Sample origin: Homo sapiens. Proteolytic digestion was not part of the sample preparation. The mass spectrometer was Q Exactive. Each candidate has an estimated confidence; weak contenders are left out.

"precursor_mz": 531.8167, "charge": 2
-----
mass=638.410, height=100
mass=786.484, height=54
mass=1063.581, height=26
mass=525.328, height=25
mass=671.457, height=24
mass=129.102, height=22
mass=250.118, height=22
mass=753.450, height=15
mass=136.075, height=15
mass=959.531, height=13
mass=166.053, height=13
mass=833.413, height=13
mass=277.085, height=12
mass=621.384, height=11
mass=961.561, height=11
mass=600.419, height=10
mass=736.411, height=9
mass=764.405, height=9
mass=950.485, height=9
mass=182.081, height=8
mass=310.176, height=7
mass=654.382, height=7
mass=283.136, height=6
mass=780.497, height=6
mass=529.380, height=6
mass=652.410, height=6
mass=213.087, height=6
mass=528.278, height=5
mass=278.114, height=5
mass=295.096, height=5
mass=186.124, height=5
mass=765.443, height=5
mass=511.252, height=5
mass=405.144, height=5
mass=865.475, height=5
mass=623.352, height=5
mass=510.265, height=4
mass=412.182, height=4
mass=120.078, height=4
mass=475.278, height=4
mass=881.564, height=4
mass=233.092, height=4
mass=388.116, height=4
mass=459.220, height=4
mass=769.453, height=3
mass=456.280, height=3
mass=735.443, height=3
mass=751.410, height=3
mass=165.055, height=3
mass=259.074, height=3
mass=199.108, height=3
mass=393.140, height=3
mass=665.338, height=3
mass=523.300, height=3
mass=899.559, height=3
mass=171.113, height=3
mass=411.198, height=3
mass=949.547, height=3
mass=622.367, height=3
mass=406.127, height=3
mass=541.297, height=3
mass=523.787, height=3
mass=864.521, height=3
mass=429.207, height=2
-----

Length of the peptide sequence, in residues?
Its length is 9 residues.

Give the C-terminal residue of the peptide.
Tyrosine (Y)

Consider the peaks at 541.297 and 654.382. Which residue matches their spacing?
That is a gap of 113.085, so it matches leucine or isoleucine (L/I) (residue mass 113.084).

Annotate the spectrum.
182.081  y1 +Y
310.176  y2 +K
765.443  y6
864.521  y7 +V
199.108  b2 +TP
541.297  b5 +VKD
654.382  b6 +L
753.450  b7 +V
735.443  b7-H2O
171.113  a2
523.300  precursor-NH3++
136.075  imm(Y)

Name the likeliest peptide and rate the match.
TPVKDLVKY
Est. probability: 0.99
Likely also present: NYDAALRKI/2 at m/z 532.30, with b2 278.114, b3 393.140, y4 529.380, y5 600.419, y6 671.457, y7 786.484, y8 949.547